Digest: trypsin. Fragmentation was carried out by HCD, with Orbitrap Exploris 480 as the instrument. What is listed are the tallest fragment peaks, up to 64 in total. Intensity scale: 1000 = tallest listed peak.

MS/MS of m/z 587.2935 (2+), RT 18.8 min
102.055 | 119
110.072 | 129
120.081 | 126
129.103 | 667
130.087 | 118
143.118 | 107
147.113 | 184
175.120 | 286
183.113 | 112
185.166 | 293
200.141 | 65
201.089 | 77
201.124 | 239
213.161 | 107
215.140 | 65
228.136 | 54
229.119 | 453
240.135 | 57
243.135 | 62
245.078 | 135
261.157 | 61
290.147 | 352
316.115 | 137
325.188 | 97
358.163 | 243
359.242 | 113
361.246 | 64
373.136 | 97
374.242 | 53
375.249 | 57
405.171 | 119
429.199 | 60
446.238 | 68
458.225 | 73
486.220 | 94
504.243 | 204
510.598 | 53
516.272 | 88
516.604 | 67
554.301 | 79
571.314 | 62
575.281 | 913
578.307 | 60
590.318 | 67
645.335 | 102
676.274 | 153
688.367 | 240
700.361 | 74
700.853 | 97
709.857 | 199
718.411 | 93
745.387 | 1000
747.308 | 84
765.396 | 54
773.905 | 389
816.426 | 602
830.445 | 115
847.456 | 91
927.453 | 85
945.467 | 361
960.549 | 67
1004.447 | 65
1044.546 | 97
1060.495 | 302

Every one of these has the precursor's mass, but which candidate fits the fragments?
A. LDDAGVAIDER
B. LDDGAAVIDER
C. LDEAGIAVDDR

(C)

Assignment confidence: almost certain, 99%
Assignments:
  175.120 y1
  290.147 y2
  405.171 y3
  504.243 y4
  575.281 y5
  688.367 y6
  745.387 y7
  816.426 y8
  945.467 y9
  1060.495 y10
  229.119 b2
  358.163 b3
  429.199 b4
  486.220 b5
  927.453 y9-18
  201.124 a2
  458.225 a5
  201.089 EA internal
  245.078 DE internal
  316.115 DEA internal
  373.136 DEAG internal
  102.055 Imm-E